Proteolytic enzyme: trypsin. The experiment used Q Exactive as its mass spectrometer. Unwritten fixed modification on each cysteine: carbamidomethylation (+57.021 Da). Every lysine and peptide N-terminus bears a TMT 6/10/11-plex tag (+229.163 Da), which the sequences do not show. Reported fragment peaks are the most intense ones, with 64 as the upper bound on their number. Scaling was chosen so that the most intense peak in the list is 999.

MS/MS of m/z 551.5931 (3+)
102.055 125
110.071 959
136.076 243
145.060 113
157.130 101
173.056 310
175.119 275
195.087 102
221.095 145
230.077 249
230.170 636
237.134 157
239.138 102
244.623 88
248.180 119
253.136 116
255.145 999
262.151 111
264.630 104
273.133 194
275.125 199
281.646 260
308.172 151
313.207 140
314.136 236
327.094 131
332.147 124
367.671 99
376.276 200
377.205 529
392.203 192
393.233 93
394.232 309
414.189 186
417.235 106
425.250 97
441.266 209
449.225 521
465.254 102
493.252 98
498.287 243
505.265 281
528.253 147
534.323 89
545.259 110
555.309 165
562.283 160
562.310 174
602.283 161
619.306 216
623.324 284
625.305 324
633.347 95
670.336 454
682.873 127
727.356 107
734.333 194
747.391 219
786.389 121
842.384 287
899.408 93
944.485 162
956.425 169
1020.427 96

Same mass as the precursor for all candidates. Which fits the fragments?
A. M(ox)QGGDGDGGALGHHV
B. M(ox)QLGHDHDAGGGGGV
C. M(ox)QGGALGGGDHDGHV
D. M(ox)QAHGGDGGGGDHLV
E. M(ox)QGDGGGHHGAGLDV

(A)
The b and y ions that match come to 12 for A, 2 for B, 5 for C, 2 for D and 4 for E.

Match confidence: 99%
Explained peaks: 255.15 y2, 392.20 y3, 449.23 y4, 562.31 y5, 633.35 y6, 747.39 y8, 377.21 b1, 505.27 b2, 562.28 b3, 619.31 b4, 734.33 b5, 1020.43 b9, 237.13 y2-H2O, 441.27 b2-CH4SO, 498.29 b3-CH4SO, 545.26 b3-NH3, 555.31 b4-CH4SO, 602.28 b4-NH3, 670.34 b5-CH4SO, 727.36 b6-CH4SO, 842.38 b7-CH4SO, 899.41 b8-CH4SO, 956.43 b9-CH4SO, 230.08 internal GGD, 308.17 internal LGH, 332.15 internal GHH, 110.07 Imm-H, 230.17 intact tag